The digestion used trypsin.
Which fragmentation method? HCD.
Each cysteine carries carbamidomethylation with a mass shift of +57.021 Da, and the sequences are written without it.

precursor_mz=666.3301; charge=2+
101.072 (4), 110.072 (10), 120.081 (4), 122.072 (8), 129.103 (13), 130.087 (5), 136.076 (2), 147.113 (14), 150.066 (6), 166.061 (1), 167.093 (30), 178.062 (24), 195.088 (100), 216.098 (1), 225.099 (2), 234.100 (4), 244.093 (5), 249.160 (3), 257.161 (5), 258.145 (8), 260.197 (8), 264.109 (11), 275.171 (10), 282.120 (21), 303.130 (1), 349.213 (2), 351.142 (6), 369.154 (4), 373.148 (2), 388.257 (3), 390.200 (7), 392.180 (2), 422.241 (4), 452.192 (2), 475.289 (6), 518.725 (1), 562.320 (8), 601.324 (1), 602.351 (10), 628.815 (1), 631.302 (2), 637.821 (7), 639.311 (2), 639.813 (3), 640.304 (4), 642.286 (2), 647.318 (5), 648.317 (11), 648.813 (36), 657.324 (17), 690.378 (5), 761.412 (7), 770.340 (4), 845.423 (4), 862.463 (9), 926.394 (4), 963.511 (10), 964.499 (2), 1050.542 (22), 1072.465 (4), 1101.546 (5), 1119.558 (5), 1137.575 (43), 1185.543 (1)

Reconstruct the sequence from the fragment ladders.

The precursor ion (m/z 666.3301, charge 2+) has a neutral mass of 1330.646 Da.

Start at 19.018 (water plus a proton) and follow the y series from the C-terminus:
y1 147.113: +128.095 = K
y2 260.197: +113.084 = L/I
y3 388.257: +128.060 = Q
y4 475.289: +87.032 = S
y5 562.320: +87.031 = S
y6 690.378: +128.058 = Q
y7 761.412: +71.034 = A
y8 862.463: +101.051 = T
y9 963.511: +101.048 = T
y10 1050.542: +87.031 = S
y11 1137.575: +87.033 = S
The gap from the last y ion to the whole peptide (MH+) is 194.08, which corresponds to tentatively G + H, order unknown

b series read N-terminus first; origin at a proton (1.007):
b2 195.088: +194.081 = tentatively G + H, order unknown
b3 282.120: +87.032 = S
b4 369.154: +87.034 = S
b(n) 642.286: +273.132 = tentatively C(+57.02) + L/I, order unknown
b(n) 770.340: +128.054 = Q
b(n) 1072.465: +302.125 = a gap, left open
b(n) 1185.543: +113.078 = L/I
From the final b ion to the full peptide (MH+, water subtracted): 128.10 = K

So far the sequence reads <gap 194.081>SSTTAQSSQLK, with masses in place of the unread parts. L = Leu or Ile.

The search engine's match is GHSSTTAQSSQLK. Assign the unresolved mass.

GH accounts for the 194.081 gap (calc. 194.080).
The whole peptide comes to 1330.648 Da, against 1330.646 measured.

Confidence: 0.99
Identified fragments: y1 = 147.113, y2 = 260.197, y3 = 388.257, y4 = 475.289, y5 = 562.320, y6 = 690.378, y7 = 761.412, y8 = 862.463, y9 = 963.511, y10 = 1050.542, y11 = 1137.575, y12^2 = 637.821, b2 = 195.088, b3 = 282.120, b4 = 369.154, b7 = 642.286, b8 = 770.340, b11 = 1072.465, b12 = 1185.543, y1-18 = 129.103, y1-17 = 130.087, y11-18 = 1119.558, y12-18^2 = 628.815, b3-18 = 264.109, b4-18 = 351.142, b5-18 = 452.192, b10-18 = 926.394, a2 = 167.093, prec-18^2 = 657.324, int(QS) = 216.098, int(HS) = 225.099, int(QSS) = 303.130, imm(Q) = 101.072, imm(H) = 110.072